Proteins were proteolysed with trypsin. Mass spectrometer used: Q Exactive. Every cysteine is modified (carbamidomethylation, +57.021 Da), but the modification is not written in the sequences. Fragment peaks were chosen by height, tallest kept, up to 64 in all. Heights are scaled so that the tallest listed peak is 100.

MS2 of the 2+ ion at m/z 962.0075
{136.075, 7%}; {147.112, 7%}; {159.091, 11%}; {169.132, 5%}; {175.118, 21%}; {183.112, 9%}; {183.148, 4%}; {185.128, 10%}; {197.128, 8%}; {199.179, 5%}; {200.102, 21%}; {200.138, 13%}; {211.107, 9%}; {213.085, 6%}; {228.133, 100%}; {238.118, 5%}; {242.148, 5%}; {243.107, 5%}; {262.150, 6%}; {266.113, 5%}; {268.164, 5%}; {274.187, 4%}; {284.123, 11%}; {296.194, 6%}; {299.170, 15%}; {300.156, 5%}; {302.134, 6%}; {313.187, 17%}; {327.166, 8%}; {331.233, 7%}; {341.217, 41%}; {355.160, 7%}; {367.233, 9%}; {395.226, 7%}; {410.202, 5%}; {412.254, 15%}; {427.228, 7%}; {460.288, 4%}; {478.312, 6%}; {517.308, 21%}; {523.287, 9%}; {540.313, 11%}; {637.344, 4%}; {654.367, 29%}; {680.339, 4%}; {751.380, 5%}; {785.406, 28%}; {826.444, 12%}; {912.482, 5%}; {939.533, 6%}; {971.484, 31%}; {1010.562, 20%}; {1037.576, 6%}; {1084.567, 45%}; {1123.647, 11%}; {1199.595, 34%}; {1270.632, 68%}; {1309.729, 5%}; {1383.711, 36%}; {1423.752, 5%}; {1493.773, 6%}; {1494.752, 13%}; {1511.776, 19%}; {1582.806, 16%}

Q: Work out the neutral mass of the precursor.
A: 1922.000 Da = 2 × (m/z − 1.00728).

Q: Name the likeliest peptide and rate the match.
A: LNLAQIADLWMHGSVVR (high, 90%)

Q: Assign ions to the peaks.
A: {"b2": 228.13, "y11": 1270.63, "y9": 1084.57, "b3": 341.22, "y12": 1383.71, "y10": 1199.60, "y8": 971.48, "y6": 654.37, "y7": 785.41, "y5": 517.31, "int(AQ)": 200.10, "y1": 175.12, "y13": 1511.78, "int(LAQ)": 313.19, "y14": 1582.81, "int(NLA)": 299.17, "b4": 412.25, "y13-NH3": 1494.75, "a2": 200.14, "W immonium": 159.09, "b5": 540.31, "int(LA)": 185.13, "b5-NH3": 523.29, "b2-NH3": 211.11, "int(NLAQ)": 427.23, "b4-NH3": 395.23, "y13-H2O": 1493.77, "int(IAD)": 300.16, "int(QI)": 242.15, "y2": 274.19, "y6-NH3": 637.34, "y4": 460.29}

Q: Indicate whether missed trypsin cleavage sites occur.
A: No missed cleavages.

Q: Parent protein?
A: 6-phosphogluconate dehydrogenase (Decarboxylating) (gnd, A0A0K2GAZ1), residues 199 to 215.

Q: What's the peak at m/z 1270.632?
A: m/z 1270.632 is identified as y11, representing the last 11 residues (ADLWMHGSVVR), charge 1+.